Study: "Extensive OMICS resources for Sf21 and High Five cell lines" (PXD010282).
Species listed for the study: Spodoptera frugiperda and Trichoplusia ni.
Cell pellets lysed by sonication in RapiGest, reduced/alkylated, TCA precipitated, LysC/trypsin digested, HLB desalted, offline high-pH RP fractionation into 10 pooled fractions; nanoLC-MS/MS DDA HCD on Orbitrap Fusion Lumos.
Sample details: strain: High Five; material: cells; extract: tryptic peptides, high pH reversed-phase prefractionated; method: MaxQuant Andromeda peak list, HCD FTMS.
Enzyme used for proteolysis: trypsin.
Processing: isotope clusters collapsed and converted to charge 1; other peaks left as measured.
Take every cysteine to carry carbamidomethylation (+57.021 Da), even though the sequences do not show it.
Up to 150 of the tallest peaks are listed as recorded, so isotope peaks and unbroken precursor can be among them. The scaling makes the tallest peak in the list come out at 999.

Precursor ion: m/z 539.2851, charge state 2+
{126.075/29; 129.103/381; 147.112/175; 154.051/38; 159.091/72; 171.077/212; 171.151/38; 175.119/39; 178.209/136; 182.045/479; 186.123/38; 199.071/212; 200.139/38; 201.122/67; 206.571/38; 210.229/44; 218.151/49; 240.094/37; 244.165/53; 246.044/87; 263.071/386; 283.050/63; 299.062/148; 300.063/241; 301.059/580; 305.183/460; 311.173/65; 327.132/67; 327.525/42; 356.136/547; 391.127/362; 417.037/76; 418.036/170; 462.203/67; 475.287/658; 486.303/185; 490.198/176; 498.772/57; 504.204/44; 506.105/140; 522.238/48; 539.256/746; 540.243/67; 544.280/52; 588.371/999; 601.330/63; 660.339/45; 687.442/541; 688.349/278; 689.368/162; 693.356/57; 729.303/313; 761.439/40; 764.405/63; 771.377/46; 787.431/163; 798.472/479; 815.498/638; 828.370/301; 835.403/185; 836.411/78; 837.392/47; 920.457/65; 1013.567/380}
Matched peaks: y1 +K 147.112; y2 +A 218.151; y3 +S 305.183; y5 +GI 475.287; y6 +L 588.371; y7 +V 687.442; y8 +Q 815.498; b2 +DM[Oxidation] 263.071; b3 +Q 391.127; b4 +V 490.198; y1-H2O 129.103; y2-H2O 200.139; y2-NH3 201.122; y8-NH3 798.472; b2-CH4SO 199.071; b3-CH4SO 327.132; a4 462.203
Possible sequences:
- DM[Oxidation]QVLGISAK | 99%
Mods: oxidation on M2
Mass error: +1.9 ppm
Source protein: Exocyst complex component (LOC113494726, A0A7E5VKY1)
Organism: Trichoplusia ni
Neutral mass: 1076.556 Da
Order taken from the database: D1-M2, G6-I7